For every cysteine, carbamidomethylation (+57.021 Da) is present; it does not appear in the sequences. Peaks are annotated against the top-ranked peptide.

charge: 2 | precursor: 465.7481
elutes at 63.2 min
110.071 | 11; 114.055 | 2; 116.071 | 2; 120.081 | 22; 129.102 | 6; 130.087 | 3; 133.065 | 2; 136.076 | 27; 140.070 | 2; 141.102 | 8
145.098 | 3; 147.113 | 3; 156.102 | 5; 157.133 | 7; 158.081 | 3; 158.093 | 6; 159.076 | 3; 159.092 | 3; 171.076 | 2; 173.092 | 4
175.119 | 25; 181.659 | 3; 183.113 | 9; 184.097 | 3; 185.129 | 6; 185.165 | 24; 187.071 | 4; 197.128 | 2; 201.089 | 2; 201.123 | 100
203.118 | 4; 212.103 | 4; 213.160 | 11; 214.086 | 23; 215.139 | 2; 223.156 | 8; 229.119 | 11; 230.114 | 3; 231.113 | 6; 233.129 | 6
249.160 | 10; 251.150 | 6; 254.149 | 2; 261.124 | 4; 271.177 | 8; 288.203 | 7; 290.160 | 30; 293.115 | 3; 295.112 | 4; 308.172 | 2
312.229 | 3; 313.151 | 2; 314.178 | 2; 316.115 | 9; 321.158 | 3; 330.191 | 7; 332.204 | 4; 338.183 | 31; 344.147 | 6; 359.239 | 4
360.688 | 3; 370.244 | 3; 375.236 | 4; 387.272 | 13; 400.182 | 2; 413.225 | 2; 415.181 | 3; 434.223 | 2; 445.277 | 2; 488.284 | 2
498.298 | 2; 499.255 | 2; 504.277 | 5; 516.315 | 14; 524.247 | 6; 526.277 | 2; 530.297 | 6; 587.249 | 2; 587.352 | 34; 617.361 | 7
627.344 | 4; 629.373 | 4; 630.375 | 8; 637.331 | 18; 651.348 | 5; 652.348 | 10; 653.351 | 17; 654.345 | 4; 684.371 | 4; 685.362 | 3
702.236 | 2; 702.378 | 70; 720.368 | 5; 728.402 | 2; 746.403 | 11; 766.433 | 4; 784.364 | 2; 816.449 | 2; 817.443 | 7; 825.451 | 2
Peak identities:
ion	m/z
y1 +R	175.12
y2 +L	288.20
y3 +V	387.27
y4 +E	516.32
y5 +A	587.35
y6 +D	702.38
b2 +DL	229.12
b3 +D	344.15
b4 +A	415.18
y1-NH3	158.09
y2-NH3	271.18
y3-NH3	370.24
y4-H2O	498.30
y6-H2O	684.37
a2	201.12
internal-DAE	316.12
ID: DLDAEVLR [high]
Modifications: none | Molecular formula: C39H67N11O15 | Mass error: -0.2 ppm | Matched intensity: 38% | Cleavages seen: 6 of 7 | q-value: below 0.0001 | Observed mass: 929.482 Da | Stretches of unproven order: D1-L2

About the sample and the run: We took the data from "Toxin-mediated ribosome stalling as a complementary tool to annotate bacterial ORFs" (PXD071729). The sample material stems from Mycobacterium tuberculosis H37Rv. Protein cleavage by trypsin. Mass spectrometer used: Orbitrap Eclipse.